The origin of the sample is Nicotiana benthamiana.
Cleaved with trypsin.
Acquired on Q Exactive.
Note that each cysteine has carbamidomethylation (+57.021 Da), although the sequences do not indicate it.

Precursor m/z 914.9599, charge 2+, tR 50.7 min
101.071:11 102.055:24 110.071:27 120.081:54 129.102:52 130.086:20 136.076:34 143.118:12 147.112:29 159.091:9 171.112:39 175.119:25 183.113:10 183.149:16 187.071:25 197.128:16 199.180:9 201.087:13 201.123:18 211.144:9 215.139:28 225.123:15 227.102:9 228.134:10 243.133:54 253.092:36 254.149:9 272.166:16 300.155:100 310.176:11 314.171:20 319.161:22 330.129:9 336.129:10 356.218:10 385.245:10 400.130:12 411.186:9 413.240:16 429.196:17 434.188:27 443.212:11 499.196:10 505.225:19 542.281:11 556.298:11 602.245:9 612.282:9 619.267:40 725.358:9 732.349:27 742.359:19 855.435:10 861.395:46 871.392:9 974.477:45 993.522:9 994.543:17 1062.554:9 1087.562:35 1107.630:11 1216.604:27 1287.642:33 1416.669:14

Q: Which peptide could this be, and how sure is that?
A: LGELEAELIEINAN(+0.98)GDK
Certainty: 0.99
Close rivals: n/a

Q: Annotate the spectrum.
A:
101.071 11 n/a
102.055 24 imm E
110.071 27 n/a
120.081 54 n/a
129.102 52 y1-H2O
130.086 20 y1-NH3
136.076 34 n/a
143.118 12 a2
147.112 29 y1
159.091 9 n/a
171.112 39 b2
175.119 25 n/a
183.113 10 n/a
183.149 16 n/a
187.071 25 GE internal
197.128 16 n/a
199.180 9 n/a
201.087 13 EA internal
201.123 18 n/a
211.144 9 n/a
215.139 28 EL-CO internal
225.123 15 EL-H2O internal
227.102 9 n/a
228.134 10 IN internal
243.133 54 EL internal
253.092 36 n/a
254.149 9 n/a
272.166 16 n/a
300.155 100 b3
310.176 11 n/a
314.171 20 LEA internal
319.161 22 y3
330.129 9 EAE internal
336.129 10 n/a
356.218 10 ELI internal
385.245 10 a4
400.130 12 n/a
411.186 9 n/a
413.240 16 b4
429.196 17 GELE internal
434.188 27 y4
443.212 11 ELEA internal
499.196 10 n/a
505.225 19 y5
542.281 11 b5
556.298 11 n/a
602.245 9 y6-NH3
612.282 9 n/a
619.267 40 y6
725.358 9 n/a
732.349 27 y7
742.359 19 b7
855.435 10 n/a
861.395 46 y8
871.392 9 n/a
974.477 45 y9
993.522 9 n/a
994.543 17 n/a
1062.554 9 n/a
1087.562 35 y10
1107.630 11 n/a
1216.604 27 y11
1287.642 33 y12
1416.669 14 n/a